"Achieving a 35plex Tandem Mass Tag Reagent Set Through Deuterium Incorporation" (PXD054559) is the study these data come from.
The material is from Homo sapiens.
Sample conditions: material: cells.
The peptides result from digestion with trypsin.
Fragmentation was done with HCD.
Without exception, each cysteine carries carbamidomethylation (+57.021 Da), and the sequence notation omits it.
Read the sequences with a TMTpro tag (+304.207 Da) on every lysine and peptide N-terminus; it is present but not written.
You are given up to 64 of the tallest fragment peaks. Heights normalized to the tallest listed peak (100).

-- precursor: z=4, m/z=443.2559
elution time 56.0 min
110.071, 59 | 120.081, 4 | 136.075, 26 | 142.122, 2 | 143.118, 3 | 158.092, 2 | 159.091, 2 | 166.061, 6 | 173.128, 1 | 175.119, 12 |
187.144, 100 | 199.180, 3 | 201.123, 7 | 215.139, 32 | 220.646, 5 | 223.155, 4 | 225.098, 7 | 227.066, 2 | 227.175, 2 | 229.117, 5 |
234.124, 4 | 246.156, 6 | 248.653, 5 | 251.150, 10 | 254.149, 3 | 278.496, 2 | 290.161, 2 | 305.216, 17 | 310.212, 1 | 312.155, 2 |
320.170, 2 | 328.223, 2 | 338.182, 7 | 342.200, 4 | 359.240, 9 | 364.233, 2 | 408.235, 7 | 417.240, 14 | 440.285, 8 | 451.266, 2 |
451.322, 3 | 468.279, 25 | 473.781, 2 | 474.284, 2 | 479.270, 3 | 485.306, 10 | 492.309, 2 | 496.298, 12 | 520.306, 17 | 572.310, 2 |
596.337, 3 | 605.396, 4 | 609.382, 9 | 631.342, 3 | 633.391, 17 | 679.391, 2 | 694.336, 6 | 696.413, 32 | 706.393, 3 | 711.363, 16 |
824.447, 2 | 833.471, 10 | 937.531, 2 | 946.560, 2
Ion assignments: 175.119 -> y1+, 246.156 -> y2+, 359.240 -> y3+, 496.298 -> y4+, 248.653 -> y4++, 609.382 -> y5+, 696.413 -> y6+, 833.471 -> y7+, 417.240 -> y7++, 278.496 -> y7+++, 946.560 -> y8+, 473.781 -> y8++, 468.279 -> b1+, 596.337 -> b2+, 711.363 -> b3+, 824.447 -> b4+, 937.531 -> b5+, 158.092 -> y1-NH3+, 479.270 -> y4-NH3+, 679.391 -> y6-NH3+, 408.235 -> y7-H2O++, 694.336 -> b3-NH3+, 572.310 -> b7-H2O++, 440.285 -> a1+, 173.128 -> internal-SI-CO, 199.180 -> internal-II-CO, 201.123 -> internal-SI, 223.155 -> internal-IH-CO, 225.098 -> internal-HS, 227.175 -> internal-II, 229.117 -> internal-DI, 251.150 -> internal-IH, 320.170 -> internal-IHS-H2O, 338.182 -> internal-IHS, 342.200 -> internal-DII, 364.233 -> internal-IIH, 451.266 -> internal-IIHS, 110.071 -> H immonium, 136.075 -> Y immonium, 305.216 -> whole tag, 474.284 -> y8++ isotope
What it could be: {"YQDIIHSIHLAR": "high"}
Formula: C74[13C]7H129N21[15N]2O21; Calculated mass: 1768.9909 Da; Bonds covered: 11 of 11; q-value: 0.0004; Protein's organism: Homo sapiens